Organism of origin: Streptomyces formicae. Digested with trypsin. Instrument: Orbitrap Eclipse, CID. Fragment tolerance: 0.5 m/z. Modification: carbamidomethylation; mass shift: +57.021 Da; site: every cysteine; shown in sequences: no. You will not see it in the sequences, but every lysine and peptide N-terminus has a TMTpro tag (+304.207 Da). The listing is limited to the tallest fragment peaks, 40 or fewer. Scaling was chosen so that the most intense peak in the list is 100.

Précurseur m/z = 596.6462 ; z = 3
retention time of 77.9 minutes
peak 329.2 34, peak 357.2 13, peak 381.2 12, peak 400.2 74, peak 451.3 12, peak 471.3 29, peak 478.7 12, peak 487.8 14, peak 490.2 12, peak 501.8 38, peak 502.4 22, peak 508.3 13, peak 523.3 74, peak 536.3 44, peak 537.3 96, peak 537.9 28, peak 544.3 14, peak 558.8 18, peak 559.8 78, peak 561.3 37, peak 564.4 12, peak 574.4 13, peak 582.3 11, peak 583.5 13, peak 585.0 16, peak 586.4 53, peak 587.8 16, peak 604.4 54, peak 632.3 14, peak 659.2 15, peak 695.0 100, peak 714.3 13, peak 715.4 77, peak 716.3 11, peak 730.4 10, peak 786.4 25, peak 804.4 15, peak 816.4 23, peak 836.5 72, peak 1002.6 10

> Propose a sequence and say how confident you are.
VSLPDWAEDAPQR
Reliability: 99%

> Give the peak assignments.
y3	400.2
y4	471.3
b6++	501.8
b7++	537.3
y9++	544.3
y5	586.4
b3	604.4
b9++	659.2
b10++	695.0
y6	715.4
y6 M+1	716.3
y7	786.4
b5	816.4
b6	1002.6

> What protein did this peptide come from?
Putative peptidase (KY5_4292c, A0A291QBY5), residues 27 to 39.

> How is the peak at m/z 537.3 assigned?
The ion b7++ accounts for m/z 537.3: the first 7 residues (VSLPDWA), charge 2+.

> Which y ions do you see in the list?
y3, y4, y5, y6, y7 and y9.